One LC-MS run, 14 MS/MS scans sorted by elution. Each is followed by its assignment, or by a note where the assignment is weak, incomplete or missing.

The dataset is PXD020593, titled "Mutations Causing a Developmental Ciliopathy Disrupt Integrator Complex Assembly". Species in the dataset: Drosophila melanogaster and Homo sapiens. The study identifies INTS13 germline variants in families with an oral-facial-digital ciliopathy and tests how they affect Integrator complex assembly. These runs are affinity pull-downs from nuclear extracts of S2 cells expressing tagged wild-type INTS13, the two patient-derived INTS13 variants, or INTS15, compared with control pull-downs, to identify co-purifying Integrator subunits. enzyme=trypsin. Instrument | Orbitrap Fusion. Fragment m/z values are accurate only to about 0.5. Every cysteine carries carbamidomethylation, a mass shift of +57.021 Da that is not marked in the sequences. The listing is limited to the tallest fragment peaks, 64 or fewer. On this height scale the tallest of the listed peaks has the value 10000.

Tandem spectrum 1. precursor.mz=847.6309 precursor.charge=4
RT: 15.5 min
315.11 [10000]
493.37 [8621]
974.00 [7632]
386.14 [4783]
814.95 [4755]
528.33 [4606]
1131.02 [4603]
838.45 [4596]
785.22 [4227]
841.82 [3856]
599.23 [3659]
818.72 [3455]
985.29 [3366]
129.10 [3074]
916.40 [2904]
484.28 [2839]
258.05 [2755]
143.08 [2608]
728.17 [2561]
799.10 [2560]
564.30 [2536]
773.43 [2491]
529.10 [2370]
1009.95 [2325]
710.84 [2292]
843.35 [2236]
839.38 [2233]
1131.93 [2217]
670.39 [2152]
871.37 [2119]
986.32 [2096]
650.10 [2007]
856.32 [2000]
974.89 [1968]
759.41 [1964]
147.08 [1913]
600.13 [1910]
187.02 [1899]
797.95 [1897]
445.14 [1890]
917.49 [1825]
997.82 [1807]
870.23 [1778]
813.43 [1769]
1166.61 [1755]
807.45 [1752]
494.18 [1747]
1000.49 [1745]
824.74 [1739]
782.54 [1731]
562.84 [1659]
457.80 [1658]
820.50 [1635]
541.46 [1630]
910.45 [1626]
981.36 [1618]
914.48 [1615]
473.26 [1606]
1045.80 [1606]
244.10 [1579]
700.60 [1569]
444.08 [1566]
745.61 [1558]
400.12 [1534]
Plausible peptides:
  AAAEDKAAAADAAGDAADN[Deamidated]GTSKDGEDAADAAAAAPAK: 0.85
Fragment ions:
129.10	y1-H2O
143.08	b2
147.08	y1
315.11	y3
386.14	y4
400.12	b9²⁺
493.37	b11²⁺
528.33	y6
564.30	b13²⁺
599.23	y7
600.13	y7 13C
670.39	y8
728.17	b8
785.22	y9
799.10	b9
843.35	precursor-H2O⁴⁺
856.32	y10
870.23	b10
910.45	y11-NH3
916.40	y20²⁺
974.00	y21²⁺
985.29	b11
986.32	b11 13C
1131.02	y25²⁺
1166.61	y26²⁺

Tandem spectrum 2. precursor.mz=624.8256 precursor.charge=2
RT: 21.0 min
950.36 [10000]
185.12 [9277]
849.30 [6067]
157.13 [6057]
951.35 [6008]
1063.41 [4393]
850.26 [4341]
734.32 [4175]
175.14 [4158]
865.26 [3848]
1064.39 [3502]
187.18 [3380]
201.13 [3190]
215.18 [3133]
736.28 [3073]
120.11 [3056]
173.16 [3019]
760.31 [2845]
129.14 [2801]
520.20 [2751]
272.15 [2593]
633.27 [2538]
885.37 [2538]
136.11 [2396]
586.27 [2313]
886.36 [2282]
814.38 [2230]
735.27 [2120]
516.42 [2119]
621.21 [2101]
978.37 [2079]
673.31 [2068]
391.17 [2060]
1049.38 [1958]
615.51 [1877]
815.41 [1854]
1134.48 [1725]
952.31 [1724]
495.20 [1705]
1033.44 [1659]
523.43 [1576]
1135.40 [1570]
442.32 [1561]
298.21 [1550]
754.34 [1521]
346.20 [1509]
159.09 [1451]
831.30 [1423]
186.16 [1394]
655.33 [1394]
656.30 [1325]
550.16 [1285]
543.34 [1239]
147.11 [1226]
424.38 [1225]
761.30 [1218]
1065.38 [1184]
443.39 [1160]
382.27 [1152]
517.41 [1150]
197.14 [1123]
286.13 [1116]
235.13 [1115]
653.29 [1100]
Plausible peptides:
  LALTDTIESER as its M+1 isotope: 0.90
Fragment ions:
157.13	a2
175.14	y1
185.12	b2
286.13	y2-H2O
298.21	b3
391.17	y3
520.20	y4
615.51	precursor-H2O²⁺
633.27	y5
734.32	y6
735.27	y6 13C
831.30	y7-H2O
849.30	y7
950.36	y8
951.35	y8 13C
1063.41	y9
1064.39	y9 13C
1134.48	y10
1135.40	y10 13C

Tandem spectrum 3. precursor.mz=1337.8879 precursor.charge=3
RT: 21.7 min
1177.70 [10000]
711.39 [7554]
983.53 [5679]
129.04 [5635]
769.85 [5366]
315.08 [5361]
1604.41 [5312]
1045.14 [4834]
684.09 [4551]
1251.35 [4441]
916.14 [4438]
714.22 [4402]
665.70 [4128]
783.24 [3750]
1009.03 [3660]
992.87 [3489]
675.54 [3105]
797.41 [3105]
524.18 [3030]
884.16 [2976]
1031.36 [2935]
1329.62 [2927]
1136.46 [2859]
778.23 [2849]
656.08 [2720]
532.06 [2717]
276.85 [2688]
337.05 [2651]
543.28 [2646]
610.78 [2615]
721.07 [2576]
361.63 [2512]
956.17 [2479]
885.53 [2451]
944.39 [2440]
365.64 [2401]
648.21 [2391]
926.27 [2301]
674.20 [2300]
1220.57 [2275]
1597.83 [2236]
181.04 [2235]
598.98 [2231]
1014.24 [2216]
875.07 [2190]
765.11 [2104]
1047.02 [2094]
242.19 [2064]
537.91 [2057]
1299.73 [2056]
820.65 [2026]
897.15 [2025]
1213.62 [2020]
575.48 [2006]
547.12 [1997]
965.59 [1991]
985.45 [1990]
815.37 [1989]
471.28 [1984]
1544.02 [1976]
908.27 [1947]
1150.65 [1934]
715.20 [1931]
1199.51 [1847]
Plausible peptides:
  KIDYSSLFSDEEEDGGNVGSDDDGNASDDDS[Phospho]PKRPAK: 0.55
  KIDYSSLFSDEEEDGGNVGSDDDGNAS[Phospho]DDDSPKRPAK: 0.20
Fragment ions (first sequence):
129.04	y1-H2O
242.19	b2
315.08	y3
471.28	y4
648.21	y11²⁺
684.09	y12²⁺
944.39	b17²⁺
985.45	y18²⁺
1014.24	y19²⁺ or y29-H2O³⁺
1177.70	y23²⁺
1299.73	y25²⁺

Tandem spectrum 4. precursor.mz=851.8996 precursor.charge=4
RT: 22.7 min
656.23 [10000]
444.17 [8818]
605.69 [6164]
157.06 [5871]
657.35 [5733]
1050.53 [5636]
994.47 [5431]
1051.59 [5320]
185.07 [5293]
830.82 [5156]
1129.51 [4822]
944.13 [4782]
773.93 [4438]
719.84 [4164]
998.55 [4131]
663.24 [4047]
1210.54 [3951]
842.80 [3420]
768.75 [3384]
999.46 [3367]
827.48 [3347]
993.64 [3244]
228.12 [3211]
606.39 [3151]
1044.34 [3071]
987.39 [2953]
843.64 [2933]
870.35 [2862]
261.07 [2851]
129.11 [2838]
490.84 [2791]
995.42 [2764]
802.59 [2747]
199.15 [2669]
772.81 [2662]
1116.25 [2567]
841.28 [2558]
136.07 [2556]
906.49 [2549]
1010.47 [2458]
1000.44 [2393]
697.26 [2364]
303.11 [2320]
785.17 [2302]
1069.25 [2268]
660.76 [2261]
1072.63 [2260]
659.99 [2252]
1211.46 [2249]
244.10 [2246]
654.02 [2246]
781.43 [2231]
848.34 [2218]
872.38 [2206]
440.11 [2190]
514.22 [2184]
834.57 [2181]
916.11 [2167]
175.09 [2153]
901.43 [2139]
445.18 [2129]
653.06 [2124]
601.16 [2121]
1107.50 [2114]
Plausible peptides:
  KLSTLGPHYHQMFIM[Oxidation]GELMEGDSEPDPTAR as its M+1 isotope: 0.65
  KLSTLGPHYHQM[Oxidation]FIMGELMEGDSEPDPTAR as its M+1 isotope: 0.25
  KLSTLGPHYHQMFIMGELM[Oxidation]EGDSEPDPTAR as its M+1 isotope: 0.10
Fragment ions (first sequence):
136.07	Y immonium
157.06	y1-H2O
175.09	y1
228.12	y2-H2O
444.17	y4
445.18	y4 13C
601.16	b15³⁺
656.23	y6
663.24	b17³⁺
697.26	b7 or b12²⁺
773.93	y14²⁺
785.17	y7
802.59	y15²⁺
827.48	b14²⁺
834.57	b8
872.38	y8
901.43	b15²⁺
987.39	y9
994.47	b17²⁺
1044.34	y10
1050.53	b18²⁺
1116.25	b19²⁺

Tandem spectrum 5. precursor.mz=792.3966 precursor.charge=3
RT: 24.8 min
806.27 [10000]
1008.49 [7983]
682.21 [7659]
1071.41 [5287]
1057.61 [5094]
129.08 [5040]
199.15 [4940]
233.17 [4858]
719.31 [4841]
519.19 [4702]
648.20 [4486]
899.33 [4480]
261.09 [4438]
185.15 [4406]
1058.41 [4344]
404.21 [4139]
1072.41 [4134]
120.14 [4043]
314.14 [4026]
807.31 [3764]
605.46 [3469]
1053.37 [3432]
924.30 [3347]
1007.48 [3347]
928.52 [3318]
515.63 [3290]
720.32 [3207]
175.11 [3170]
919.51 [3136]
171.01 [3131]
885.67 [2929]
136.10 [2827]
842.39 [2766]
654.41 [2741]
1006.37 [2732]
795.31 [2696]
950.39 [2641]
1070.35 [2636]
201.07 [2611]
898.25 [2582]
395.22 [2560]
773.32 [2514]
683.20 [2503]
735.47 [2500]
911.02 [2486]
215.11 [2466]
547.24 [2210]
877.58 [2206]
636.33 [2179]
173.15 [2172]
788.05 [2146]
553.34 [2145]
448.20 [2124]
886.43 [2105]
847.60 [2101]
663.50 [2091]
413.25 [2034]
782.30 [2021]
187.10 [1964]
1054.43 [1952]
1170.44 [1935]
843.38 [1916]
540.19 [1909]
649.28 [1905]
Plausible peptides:
  GKDVVHQMSVQLEELYN[Deamidated]GATR: 0.98
Fragment ions:
136.10	Y immonium
175.11	y1
201.07	b4²⁺
404.21	y4
448.20	b8²⁺
519.19	y5
605.46	b11²⁺
636.33	b6
648.20	y11²⁺
682.21	y6
683.20	y6 13C
773.32	y20³⁺
782.30	b14-NH3²⁺ or b14-H2O²⁺
795.31	y7
806.27	y14²⁺
847.60	b15²⁺
924.30	y8
1006.37	b18-NH3²⁺ or b18-H2O²⁺
1053.37	y9
1054.43	y9 13C

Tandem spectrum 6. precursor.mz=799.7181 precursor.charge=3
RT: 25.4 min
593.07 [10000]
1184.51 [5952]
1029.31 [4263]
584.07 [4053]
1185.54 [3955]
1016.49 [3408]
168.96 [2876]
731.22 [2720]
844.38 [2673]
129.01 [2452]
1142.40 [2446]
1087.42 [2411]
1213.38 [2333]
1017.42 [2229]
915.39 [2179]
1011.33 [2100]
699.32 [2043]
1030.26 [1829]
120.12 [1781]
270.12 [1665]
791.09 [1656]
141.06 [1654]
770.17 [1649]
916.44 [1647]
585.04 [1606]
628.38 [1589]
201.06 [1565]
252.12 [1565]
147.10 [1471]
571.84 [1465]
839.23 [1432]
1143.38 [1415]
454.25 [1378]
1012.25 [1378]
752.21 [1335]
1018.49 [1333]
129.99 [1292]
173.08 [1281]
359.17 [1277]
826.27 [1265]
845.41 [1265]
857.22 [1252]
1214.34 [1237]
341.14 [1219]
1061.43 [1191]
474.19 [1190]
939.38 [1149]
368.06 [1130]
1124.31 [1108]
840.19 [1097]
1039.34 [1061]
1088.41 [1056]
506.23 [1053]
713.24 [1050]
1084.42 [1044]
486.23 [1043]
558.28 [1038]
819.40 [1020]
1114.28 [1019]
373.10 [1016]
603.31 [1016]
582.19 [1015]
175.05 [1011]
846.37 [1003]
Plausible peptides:
  ETHTDDASN[Deamidated]GLAPATALQEDLVK: 0.75
Fragment ions:
129.01	y1-H2O
147.10	y1
359.17	y3
368.06	b3
474.19	y4
571.84	b11²⁺
584.07	b5
585.04	b5 13C
593.07	y11²⁺
603.31	y5
628.38	y12²⁺
713.24	y6-H2O or y14²⁺
731.22	y6
752.21	b7-H2O
770.17	b7
839.23	b8-H2O
844.38	y7
845.41	y7 13C
857.22	b8
915.39	y8
1016.49	y9
1017.42	y9 13C
1029.31	b10
1030.26	b10 13C
1084.42	y21²⁺
1087.42	y10
1088.41	y10 13C
1124.31	b11-H2O
1142.40	b11
1143.38	b11 13C
1184.51	y11
1185.54	y11 13C
1213.38	b12
1214.34	b12 13C

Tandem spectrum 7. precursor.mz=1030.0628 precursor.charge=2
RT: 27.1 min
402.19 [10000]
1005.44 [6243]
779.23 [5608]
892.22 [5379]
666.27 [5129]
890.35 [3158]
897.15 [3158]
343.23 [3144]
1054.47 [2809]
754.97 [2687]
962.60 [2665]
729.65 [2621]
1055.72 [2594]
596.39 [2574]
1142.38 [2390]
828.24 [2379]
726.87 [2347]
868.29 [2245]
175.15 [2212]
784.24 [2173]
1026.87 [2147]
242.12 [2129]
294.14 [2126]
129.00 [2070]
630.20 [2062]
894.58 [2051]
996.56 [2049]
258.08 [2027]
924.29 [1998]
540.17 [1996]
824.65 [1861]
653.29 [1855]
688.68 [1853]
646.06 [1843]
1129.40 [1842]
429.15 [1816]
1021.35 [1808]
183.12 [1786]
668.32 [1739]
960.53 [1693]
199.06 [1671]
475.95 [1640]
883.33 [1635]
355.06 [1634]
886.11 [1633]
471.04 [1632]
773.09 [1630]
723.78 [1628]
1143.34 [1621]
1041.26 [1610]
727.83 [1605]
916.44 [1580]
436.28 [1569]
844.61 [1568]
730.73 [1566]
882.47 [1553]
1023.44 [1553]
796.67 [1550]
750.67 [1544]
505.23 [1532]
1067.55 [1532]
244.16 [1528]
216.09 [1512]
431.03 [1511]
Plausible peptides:
  N[Deamidated]GVHQEIILPLSNQIPGTK: 0.40
Fragment ions:
129.00	y1-H2O
402.19	y4
666.27	b6
779.23	b7
892.22	b8
894.58	y16²⁺
1005.44	b9
1054.47	y10

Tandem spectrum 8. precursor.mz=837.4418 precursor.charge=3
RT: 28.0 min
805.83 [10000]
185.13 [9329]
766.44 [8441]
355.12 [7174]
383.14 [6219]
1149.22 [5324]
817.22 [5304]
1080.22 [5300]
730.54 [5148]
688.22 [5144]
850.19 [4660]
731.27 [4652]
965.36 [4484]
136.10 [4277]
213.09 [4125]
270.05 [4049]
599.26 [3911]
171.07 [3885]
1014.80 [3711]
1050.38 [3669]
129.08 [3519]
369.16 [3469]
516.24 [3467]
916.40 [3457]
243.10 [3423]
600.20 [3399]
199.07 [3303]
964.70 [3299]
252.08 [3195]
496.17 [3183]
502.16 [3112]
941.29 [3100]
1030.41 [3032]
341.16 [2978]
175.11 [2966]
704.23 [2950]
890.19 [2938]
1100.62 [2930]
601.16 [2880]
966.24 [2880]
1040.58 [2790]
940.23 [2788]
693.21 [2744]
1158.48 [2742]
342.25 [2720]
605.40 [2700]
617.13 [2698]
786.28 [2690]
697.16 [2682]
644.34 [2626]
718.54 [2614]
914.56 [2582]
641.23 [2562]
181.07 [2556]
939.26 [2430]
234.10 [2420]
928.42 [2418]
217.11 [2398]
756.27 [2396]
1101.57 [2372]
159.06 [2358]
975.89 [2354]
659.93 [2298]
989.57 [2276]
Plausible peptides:
  VIPTAVTEGLELQQNVEATHFGR as its M+1 isotope: 0.98
Fragment ions:
175.11	y1
185.13	a2
213.09	b2
516.24	y4
617.13	y5
688.22	y6
756.27	y13-NH3²⁺ or y13-H2O²⁺
766.44	y21³⁺
817.22	y7
850.19	y15²⁺
914.56	y16²⁺
916.40	y8
965.36	y17²⁺
1014.80	y18²⁺
1030.41	y9
1050.38	y19²⁺
1100.62	y20²⁺
1149.22	y21²⁺
1158.48	y10

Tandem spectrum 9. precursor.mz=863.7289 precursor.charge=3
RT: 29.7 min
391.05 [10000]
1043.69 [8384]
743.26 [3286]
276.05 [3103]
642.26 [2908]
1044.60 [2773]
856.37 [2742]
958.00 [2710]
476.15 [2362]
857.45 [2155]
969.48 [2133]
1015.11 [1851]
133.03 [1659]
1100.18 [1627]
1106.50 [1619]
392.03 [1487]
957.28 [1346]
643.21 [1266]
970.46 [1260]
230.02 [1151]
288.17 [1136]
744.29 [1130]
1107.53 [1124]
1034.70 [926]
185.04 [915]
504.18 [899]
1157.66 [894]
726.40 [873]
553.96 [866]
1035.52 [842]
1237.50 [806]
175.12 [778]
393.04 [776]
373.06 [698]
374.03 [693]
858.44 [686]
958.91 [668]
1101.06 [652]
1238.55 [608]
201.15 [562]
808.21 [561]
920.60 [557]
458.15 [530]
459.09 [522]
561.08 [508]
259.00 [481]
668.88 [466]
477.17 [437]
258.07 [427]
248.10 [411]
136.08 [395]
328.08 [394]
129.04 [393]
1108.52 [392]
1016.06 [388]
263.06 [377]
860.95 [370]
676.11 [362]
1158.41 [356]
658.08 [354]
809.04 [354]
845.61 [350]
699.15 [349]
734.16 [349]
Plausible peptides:
  CDDIGN[Deamidated]GQNYDVMHLITPQELR: 0.85
  CDDIGNGQN[Deamidated]YDVMHLITPQELR: 0.10
Fragment ions (first sequence):
133.03	a1
136.08	Y immonium
175.12	y1
276.05	b2
288.17	y2
373.06	b3-H2O
391.05	b3
392.03	b3 13C
476.15	a4
504.18	b4
553.96	y9²⁺
561.08	b5
642.26	y5
643.21	y5 13C
658.08	b6-H2O
668.88	y11²⁺
676.11	b6
726.40	y12²⁺
743.26	y6
744.29	y6 13C
856.37	y7
957.28	b9-H2O or y16²⁺
969.48	y8
970.46	y8 13C
1015.11	y17²⁺
1043.69	y18²⁺
1100.18	y19²⁺
1106.50	y9
1107.53	y9 13C
1157.66	y20²⁺
1237.50	y10
1238.55	y10 13C

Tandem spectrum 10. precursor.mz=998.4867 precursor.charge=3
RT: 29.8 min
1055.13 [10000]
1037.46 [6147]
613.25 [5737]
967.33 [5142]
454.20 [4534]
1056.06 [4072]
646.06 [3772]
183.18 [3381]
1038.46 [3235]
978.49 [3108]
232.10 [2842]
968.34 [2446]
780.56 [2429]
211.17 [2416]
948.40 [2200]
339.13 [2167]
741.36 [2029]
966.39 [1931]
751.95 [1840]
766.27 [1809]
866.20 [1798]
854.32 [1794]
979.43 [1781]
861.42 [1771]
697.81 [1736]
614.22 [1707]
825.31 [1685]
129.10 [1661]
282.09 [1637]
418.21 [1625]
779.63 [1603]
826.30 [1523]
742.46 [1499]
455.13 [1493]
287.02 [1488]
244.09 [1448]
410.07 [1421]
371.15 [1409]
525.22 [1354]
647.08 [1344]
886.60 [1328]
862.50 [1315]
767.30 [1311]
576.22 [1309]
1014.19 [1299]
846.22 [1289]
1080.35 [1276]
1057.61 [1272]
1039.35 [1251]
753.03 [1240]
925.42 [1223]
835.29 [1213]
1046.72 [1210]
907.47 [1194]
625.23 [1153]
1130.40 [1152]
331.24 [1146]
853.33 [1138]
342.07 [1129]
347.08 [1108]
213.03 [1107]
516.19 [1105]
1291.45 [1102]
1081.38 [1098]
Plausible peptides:
  LHSAQSAASLAPIQDPDPLLTCDLMDGR as its M+1 isotope: 0.85
Fragment ions:
232.10	y2
347.08	y3
646.06	y11²⁺
751.95	y13²⁺
766.27	b8
825.31	a9
835.29	b9-H2O
853.33	b9
866.20	y7
966.39	b10
967.33	y8
968.34	y8 13C
978.49	y17²⁺
1014.19	y18²⁺
1037.46	b11
1038.46	b11 13C
1055.13	b21-H2O²⁺
1080.35	y9
1081.38	y9 13C

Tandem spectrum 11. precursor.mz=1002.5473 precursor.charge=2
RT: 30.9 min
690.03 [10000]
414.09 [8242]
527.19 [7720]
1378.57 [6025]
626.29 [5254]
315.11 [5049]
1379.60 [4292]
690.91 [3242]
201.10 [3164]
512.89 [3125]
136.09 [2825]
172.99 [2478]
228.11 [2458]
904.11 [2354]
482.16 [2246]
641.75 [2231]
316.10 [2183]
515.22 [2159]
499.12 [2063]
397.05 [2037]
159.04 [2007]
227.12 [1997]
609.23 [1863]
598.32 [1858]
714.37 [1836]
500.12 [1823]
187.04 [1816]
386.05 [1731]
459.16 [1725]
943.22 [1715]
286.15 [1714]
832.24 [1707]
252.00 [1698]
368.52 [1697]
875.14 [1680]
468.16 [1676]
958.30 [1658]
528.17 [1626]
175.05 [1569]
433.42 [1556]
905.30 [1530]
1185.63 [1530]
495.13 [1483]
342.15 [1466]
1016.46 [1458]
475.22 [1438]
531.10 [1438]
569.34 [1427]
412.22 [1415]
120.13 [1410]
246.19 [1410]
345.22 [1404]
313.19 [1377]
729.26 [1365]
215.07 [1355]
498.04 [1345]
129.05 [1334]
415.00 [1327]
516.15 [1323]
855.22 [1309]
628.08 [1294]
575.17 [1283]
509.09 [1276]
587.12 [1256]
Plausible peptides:
  N[Deamidated]AQVIVPPPAIAGSLAQNSR: 0.95
Fragment ions:
159.04	a2
175.05	y1
187.04	b2
315.11	b3
386.05	a4
397.05	b4-NH3
414.09	b4
415.00	b4 13C
499.12	a5
527.19	b5
528.17	b5 13C
575.17	y5
598.32	a6
609.23	b6-NH3
626.29	b6
690.03	y14²⁺
832.24	y8
1016.46	y10
1378.57	y14
1379.60	y14 13C

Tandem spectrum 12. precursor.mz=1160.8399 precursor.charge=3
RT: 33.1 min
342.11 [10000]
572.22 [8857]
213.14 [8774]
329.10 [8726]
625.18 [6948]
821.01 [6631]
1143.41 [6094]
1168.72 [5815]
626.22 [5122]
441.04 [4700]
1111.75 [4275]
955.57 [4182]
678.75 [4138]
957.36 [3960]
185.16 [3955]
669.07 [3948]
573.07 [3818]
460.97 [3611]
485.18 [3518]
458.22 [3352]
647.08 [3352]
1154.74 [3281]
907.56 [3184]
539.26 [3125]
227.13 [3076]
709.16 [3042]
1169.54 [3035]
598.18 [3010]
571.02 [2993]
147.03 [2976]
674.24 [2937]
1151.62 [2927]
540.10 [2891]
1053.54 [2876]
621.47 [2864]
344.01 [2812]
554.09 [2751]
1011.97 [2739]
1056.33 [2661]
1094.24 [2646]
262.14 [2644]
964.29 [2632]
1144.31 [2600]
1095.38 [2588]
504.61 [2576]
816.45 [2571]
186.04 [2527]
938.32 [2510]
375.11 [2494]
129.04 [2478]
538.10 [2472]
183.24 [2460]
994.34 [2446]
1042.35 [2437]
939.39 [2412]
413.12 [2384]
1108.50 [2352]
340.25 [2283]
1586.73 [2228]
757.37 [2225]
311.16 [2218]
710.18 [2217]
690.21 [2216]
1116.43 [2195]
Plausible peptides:
  QGGMQLLHCYADPDPDEVFYTCAWSYDLK as its M+1 isotope: 0.90
Fragment ions:
129.04	y1-H2O
147.03	y1
375.11	y3
485.18	b5-NH3
538.10	y4
572.22	y9²⁺
625.18	y5
964.29	b17²⁺
1042.35	y8
1053.54	y17²⁺
1143.41	y9
1144.31	y9 13C
1154.74	precursor-H2O³⁺
1586.73	b14

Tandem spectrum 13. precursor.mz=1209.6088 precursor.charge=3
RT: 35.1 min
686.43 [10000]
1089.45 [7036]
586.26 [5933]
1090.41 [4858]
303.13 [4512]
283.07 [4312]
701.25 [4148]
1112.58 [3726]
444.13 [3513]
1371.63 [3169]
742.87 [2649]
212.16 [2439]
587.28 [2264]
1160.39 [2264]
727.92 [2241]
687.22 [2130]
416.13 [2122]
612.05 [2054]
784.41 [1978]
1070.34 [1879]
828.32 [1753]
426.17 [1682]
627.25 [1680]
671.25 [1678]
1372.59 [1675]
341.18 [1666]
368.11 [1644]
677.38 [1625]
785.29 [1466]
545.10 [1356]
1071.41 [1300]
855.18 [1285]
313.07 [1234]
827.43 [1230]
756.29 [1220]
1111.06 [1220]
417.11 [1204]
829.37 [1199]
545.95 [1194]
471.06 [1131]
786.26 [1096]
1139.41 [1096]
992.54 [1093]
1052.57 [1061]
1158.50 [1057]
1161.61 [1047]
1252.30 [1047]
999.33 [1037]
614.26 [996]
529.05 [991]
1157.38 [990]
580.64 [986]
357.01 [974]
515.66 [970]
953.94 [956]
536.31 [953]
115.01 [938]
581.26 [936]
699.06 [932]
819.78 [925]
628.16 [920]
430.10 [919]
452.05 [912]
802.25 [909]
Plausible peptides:
  SGAPMPASGATAASILAGGSLDTSALPNAPYQN[Deamidated]GILGAR: 0.95
Fragment ions:
303.13	y3
313.07	b4
416.13	y4
444.13	b5
586.26	y6
587.28	y6 13C
612.05	b7
671.25	a8
686.43	y13²⁺
699.06	b8
701.25	y7
727.92	b17²⁺
742.87	y14²⁺
756.29	b9
828.32	b20²⁺
829.37	y8
992.54	y9
999.33	b12
1070.34	b13
1089.45	y10
1090.41	y10 13C
1139.41	b14-H2O
1157.38	b14
1160.39	y11
1371.63	y13
1372.59	y13 13C

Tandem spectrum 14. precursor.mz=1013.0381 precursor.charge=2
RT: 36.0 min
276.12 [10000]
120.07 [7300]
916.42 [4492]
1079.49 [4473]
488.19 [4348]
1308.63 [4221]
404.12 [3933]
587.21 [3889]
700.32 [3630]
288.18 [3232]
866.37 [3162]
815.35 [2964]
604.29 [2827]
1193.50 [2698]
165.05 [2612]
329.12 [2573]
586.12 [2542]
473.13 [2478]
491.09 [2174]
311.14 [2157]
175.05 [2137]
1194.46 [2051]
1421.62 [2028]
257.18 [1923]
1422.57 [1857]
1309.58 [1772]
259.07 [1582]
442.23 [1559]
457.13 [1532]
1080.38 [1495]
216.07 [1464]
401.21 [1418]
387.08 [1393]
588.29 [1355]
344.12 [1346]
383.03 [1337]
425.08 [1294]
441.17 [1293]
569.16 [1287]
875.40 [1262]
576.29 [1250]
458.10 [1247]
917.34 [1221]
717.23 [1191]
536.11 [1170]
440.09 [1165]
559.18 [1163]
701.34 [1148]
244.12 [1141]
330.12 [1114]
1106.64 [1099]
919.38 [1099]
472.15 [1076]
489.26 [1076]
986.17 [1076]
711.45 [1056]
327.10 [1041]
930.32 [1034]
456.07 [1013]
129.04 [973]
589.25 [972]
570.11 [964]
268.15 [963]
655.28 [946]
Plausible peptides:
  FQQSLLNN[Deamidated]YTDIVSILR: 0.65
  FQQSLLN[Deamidated]NYTDIVSILR: 0.35
Fragment ions (first sequence):
175.05	y1
259.07	b2-NH3
276.12	b2
288.18	y2
387.08	b3-NH3
401.21	y3
404.12	b3
473.13	b4-H2O
488.19	y4
489.26	y4 13C
491.09	b4
576.29	a5
586.12	b5-H2O
587.21	y5
588.29	y5 13C
604.29	b5
700.32	y6
701.34	y6 13C
711.45	y12²⁺
717.23	b6
815.35	y7
866.37	y15-H2O²⁺
875.40	y15²⁺
916.42	y8
917.34	y8 13C
1079.49	y9
1080.38	y9 13C
1193.50	b10-NH3
1308.63	y11
1309.58	y11 13C
1421.62	y12
1422.57	y12 13C